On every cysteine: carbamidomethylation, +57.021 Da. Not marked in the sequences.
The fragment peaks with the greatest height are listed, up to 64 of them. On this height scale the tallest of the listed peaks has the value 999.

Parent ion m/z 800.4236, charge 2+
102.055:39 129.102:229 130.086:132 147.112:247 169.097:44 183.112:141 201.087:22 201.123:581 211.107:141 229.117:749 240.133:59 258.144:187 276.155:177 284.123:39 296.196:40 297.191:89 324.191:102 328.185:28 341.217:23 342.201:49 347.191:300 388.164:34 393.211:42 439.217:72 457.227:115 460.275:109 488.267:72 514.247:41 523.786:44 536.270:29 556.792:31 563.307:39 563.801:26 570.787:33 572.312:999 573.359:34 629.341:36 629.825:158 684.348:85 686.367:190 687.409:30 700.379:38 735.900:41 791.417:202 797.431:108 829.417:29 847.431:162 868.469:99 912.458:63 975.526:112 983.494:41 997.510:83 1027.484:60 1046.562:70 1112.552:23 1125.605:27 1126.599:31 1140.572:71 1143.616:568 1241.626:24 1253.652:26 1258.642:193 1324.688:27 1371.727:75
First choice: EVIDPAKCNLLAEK (0.99)
Mods: only the fixed ones
Error: -0.7 ppm
Bond coverage: 12 of 13
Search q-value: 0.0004
Protein's organism: Equus caballus
Ion assignments: 102.06 a(1) | 129.10 y(1)-H2O | 130.09 y(1)-NH3 | 147.11 y(1) | 169.10 int(PA) | 201.09 int(AE) | 201.12 a(2) | 211.11 b(2)-H2O | 229.12 b(2) | 258.14 y(2)-H2O | 276.16 y(2) | 284.12 int(DPA) | 297.19 int(PAK) | 324.19 b(3)-H2O | 328.19 int(VID) | 341.22 int(NLL) | 342.20 b(3) | 347.19 y(3) | 388.16 int(CNL) | 439.22 b(4)-H2O | 457.23 b(4) | 460.28 y(4) | 488.27 y(8)(2+) | 514.25 b(9)(2+) | 523.79 y(9)(2+) | 536.27 b(5)-H2O | 563.31 y(10)-H2O(2+) | 563.80 y(10)-NH3(2+) | 570.79 b(10)(2+) | 572.31 y(10)(2+) | 573.36 y(5) | 629.83 y(11)(2+) | 684.35 int(PAKCNL) | 686.37 y(12)(2+) | 735.90 y(13)(2+) | 791.42 precursor-H2O(2+) | 829.42 y(7)-H2O | 847.43 y(7) | 975.53 y(8) | 1027.48 b(9) | 1046.56 y(9) | 1125.61 y(10)-H2O | 1126.60 y(10)-NH3 | 1140.57 b(10) | 1143.62 y(10) | 1241.63 y(11)-NH3 | 1253.65 b(11) | 1258.64 y(11) | 1324.69 b(12) | 1371.73 y(12)

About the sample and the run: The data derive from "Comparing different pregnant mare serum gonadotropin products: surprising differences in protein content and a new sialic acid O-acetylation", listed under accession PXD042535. Sampled organism(s): Equus caballus. 50 µg of each product digested by modified FASP (3K MWCO filter, DTT reduction, iodoacetamide alkylation) with trypsin or GluC for 16 h, C18 ZipTip desalting; LC-MS/MS on Q Exactive. Experimental condition: material: pregnant mare serum gonadotropin product; product: company D. Digest: trypsin. The data come from Q Exactive.